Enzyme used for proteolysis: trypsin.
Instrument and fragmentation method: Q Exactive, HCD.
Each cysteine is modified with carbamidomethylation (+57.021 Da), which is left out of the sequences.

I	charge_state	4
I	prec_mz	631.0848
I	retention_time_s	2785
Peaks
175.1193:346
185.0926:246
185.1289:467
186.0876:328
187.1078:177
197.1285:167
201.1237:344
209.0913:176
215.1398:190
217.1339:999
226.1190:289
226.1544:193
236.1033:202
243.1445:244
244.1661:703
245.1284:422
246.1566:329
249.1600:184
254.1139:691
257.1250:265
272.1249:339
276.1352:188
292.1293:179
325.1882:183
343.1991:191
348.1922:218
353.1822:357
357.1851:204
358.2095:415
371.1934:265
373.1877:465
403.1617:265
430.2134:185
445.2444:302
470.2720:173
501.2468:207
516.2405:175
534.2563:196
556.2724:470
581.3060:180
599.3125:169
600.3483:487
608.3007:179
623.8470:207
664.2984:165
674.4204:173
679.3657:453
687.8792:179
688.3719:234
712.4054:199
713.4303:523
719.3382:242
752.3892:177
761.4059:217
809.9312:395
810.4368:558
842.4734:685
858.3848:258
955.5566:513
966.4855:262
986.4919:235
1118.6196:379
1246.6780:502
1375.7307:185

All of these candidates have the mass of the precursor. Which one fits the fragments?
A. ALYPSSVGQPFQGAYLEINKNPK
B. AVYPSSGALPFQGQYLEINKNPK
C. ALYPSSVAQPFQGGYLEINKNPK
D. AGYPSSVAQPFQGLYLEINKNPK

Chosen: A (ALYPSSVGQPFQGAYLEINKNPK).

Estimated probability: 0.99
Marked peaks:
ion	m/z
y2	244.1661
y3	358.2095
y5	600.3483
y6	713.4303
y7	842.4734
y8	955.5566
y9	1118.6196
y11	1246.6780
y11++	623.8470
y12++	687.8792
y13++	761.4059
y14++	809.9312
b2	185.1289
b3	348.1922
b4	445.2444
y2-H2O	226.1544
y12-NH3++	679.3657
internal PSS-H2O	254.1139
internal QGA	257.1250
internal PSS	272.1249
internal GAY	292.1293
internal NKN	357.1851
internal PSSV	371.1934
internal QPF	373.1877
internal INKN	470.2720
internal QPFQ	501.2468
internal PSSVGQ	556.2724
y14++ 13C	810.4368